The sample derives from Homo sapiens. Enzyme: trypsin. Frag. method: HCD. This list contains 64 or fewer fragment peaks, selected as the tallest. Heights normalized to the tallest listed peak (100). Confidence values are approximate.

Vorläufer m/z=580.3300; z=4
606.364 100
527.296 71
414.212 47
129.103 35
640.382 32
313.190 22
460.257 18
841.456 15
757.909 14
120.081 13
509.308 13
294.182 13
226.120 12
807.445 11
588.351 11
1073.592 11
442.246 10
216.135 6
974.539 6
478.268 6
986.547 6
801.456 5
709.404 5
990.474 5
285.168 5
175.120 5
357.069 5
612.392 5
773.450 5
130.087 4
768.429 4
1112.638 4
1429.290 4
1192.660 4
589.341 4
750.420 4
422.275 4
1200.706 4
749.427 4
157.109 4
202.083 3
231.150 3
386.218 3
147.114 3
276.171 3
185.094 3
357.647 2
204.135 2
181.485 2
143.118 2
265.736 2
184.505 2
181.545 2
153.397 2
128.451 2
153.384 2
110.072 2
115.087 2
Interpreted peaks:
- y_1 +K, 147.114
- y_2 +F, 294.182
- y_3 +K, 422.275
- y_4 +S, 509.308
- y_5 +P, 606.364
- b_2 +RQ, 285.168
- b_3 +E, 414.212
- b_4 +I, 527.296
- b_5 +L, 640.382
- b_7 +SN, 841.456
- b_13²⁺, 757.909
- b_14²⁺ +V, 807.445
- y_1-H2O, 129.103
- y_1-NH3, 130.087
- y_2-H2O, 276.171
- y_5-H2O, 588.351
- y_5-NH3, 589.341
- b_6-H2O, 709.404
- a_3, 386.218
- internal-PS, 185.094
- internal-SN, 202.083
- internal-SK, 216.135
- internal-PSK, 313.190
- internal-PSKF, 460.257
- F immonium, 120.081
Match: RQEILSNAGLRFEVVPSKFK - very high, 99%
Molecular formula: C105H172N30O29 | Theoretical neutral mass: 2317.2906 Da | Precursor mass error: +0.1 ppm | Matched intensity: 77% | Bonds covered: 12 of 19 | Taxon: Homo sapiens | Precursor neutral mass: 2317.291 Da | Order taken from the database: R1-Q2, S6-N7, A8-E13